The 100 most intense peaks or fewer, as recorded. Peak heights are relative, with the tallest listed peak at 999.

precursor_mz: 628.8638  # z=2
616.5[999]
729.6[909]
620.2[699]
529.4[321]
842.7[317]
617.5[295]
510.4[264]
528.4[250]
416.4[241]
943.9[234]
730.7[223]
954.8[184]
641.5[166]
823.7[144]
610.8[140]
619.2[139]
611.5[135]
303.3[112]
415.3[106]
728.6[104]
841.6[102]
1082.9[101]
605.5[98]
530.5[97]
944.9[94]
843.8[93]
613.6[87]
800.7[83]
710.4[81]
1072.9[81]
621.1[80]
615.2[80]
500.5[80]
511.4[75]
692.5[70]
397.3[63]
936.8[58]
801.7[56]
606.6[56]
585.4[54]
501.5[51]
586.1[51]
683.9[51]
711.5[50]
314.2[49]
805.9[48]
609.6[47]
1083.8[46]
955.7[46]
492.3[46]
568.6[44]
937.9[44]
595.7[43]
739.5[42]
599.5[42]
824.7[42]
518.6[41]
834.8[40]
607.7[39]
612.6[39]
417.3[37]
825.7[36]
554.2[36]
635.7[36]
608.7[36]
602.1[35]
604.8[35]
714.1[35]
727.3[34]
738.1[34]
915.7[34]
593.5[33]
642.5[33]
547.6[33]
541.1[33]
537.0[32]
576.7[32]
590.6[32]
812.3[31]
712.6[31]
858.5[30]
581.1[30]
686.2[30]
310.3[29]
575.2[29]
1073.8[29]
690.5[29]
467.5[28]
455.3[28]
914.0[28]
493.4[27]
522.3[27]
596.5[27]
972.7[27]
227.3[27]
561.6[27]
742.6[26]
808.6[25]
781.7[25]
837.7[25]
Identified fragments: 303.3 [y2], 416.4 [y3], 529.4 [y4], 616.5 [y5], 729.6 [y6], 842.7 [y7], 943.9 [y8], 1072.9 [y9], 314.2 [b3], 415.3 [b4], 528.4 [b5], 641.5 [b6], 728.6 [b7], 841.6 [b8], 954.8 [b9], 1082.9 [b10], 599.5 [y5-NH3], 397.3 [b4-H2O], 510.4 [b5-H2O], 823.7 [b8-H2O], 936.8 [b9-H2O], 620.2 [prec-H2O^2+], 417.3 [y3 M+1], 511.4 [b5-H2O M+1], 530.5 [y4 M+1], 617.5 [y5 M+1], 642.5 [b6 M+1], 730.7 [y6 M+1], 843.8 [y7 M+1], 937.9 [b9-H2O M+1], 944.9 [y8 M+1], 955.7 [b9 M+1], 1073.8 [y9 M+1], 1083.8 [b10 M+1]
Rank 1: SPETLLSLLQR
Match probability: 0.99
Alternative assignments: none
Modifications: none | Error: -0.4 ppm | Intensity explained: 69% | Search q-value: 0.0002 | Observed mass: 1255.713 Da

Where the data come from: The biological material was derived from Selaginella moellendorffii. For digestion, trypsin was used. Tandem mass spectra were obtained on Orbitrap Fusion Lumos. The fragment scans are low resolution (about ±0.5 m/z).